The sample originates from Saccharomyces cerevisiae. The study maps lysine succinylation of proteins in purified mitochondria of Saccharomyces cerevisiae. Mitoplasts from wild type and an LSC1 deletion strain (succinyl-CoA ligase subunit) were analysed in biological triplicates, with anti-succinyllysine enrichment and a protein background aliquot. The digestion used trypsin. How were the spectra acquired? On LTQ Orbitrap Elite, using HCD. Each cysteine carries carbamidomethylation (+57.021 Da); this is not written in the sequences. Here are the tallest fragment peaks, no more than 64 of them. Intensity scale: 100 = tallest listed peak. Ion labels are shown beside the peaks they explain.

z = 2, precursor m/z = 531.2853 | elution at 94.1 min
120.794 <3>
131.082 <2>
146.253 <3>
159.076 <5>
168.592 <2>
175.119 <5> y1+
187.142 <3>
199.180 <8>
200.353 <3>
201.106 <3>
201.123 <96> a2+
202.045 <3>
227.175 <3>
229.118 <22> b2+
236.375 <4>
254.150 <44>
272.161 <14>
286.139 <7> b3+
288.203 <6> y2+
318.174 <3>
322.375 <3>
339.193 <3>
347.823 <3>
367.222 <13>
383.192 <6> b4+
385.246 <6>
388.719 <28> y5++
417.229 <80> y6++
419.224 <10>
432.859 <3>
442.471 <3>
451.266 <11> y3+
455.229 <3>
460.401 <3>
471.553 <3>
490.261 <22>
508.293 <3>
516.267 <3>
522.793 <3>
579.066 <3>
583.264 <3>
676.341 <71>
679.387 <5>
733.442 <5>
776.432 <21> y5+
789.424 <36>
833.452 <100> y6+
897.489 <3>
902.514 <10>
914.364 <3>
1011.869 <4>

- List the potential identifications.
  DIGPK[Succinyl]YIR
Confidence: firm

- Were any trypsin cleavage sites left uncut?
  No, none.